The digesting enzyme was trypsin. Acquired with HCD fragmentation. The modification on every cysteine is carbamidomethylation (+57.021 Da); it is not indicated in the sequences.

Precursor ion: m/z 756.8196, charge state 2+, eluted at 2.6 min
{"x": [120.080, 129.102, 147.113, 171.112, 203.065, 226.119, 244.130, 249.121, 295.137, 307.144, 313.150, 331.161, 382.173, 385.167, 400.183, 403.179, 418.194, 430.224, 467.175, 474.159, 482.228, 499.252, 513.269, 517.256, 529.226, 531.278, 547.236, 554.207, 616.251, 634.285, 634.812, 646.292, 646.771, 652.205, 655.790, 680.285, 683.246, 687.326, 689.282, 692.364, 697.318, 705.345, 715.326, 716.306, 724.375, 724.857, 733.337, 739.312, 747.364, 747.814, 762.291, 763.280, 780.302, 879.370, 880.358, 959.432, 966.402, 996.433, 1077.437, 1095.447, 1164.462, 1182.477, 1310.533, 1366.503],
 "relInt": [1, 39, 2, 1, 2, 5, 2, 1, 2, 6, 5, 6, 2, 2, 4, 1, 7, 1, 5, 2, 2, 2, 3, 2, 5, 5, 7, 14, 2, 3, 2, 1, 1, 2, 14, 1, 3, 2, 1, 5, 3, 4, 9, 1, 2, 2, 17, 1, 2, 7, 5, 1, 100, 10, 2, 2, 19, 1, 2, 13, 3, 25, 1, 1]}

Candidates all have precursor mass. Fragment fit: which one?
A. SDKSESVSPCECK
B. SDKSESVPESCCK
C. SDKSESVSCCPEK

Choice B, SDKSESVPESCCK. Matched b and y ions by option: 15 for A, 17 for B and 13 for C.

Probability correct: 99%
Peak assignments: [(129.10, "y_1-H2O"), (147.11, "y_1"), (203.07, "b_2"), (244.13, "int(DK)"), (307.14, "y_2"), (313.15, "b_3-H2O"), (331.16, "b_3"), (400.18, "b_4-H2O"), (418.19, "b_4"), (467.18, "y_3"), (529.23, "b_5-H2O"), (547.24, "b_5"), (554.21, "y_4"), (616.25, "b_6-H2O"), (655.79, "y_11(2+)"), (683.25, "y_5"), (705.35, "a_7"), (715.33, "b_7-H2O"), (716.31, "b_7-NH3"), (733.34, "b_7"), (747.81, "p-H2O(2+)"), (762.29, "y_6-H2O"), (763.28, "y_6-NH3"), (780.30, "y_6"), (879.37, "y_7"), (959.43, "b_9"), (966.40, "y_8"), (1077.44, "y_9-H2O"), (1095.45, "y_9"), (1164.46, "y_10-H2O"), (1182.48, "y_10")]